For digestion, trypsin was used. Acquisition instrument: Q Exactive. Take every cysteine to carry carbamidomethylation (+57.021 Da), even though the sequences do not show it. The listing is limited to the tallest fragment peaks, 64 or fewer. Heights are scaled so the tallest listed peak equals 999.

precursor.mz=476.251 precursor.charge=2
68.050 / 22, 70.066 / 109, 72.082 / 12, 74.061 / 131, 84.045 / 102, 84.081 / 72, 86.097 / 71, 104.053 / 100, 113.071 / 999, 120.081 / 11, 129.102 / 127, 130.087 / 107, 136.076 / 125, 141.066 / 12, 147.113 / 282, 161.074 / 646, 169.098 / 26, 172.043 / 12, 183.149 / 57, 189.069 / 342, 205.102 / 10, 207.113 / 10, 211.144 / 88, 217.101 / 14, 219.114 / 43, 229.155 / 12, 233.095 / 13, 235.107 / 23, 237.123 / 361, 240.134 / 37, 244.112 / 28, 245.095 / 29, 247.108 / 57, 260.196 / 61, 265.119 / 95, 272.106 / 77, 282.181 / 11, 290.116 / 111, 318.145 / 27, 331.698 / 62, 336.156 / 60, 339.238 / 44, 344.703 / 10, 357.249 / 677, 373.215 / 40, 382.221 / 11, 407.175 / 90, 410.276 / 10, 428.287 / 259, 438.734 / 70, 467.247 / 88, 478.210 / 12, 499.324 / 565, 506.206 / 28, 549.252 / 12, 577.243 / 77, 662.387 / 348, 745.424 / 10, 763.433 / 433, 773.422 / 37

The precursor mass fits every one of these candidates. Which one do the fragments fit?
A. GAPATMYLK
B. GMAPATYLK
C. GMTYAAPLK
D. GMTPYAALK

C, that is, GMTYAAPLK. Ion matches (b and y): 2 for A, 5 for B, 11 for C and 8 for D.

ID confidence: 99%
Ions assigned:
m/z 70.066: imm(P)
m/z 74.061: imm(T)
m/z 84.081: imm(K-NH3)
m/z 86.097: imm(L/I)
m/z 104.053: imm(M)
m/z 129.102: y1-H2O+
m/z 130.087: y1-NH3+
m/z 136.076: imm(Y)
m/z 147.113: y1+
m/z 161.074: a2+
m/z 169.098: internal AP
m/z 183.149: internal PL-CO
m/z 189.069: b2+
m/z 205.102: internal MT-CO
m/z 207.113: internal YA-CO
m/z 211.144: internal PL
m/z 233.095: internal MT
m/z 235.107: internal YA
m/z 237.123: internal TY-CO
m/z 240.134: internal AAP
m/z 247.108: internal TY-H2O
m/z 260.196: y2+
m/z 265.119: internal TY
m/z 272.106: b3-H2O+
m/z 282.181: internal APL
m/z 290.116: b3+
m/z 318.145: internal TYA-H2O
m/z 331.698: y6++
m/z 336.156: internal TYA
m/z 339.238: y3-H2O+
m/z 357.249: y3+
m/z 373.215: y7-H2O++
m/z 382.221: y7++
m/z 410.276: y4-H2O+
m/z 428.287: y4+
m/z 438.734: y8-H2O++
m/z 467.247: parent-H2O++
m/z 499.324: y5+
m/z 506.206: b5-H2O+
m/z 577.243: b6-H2O+
m/z 662.387: y6+
m/z 745.424: y7-H2O+
m/z 763.433: y7+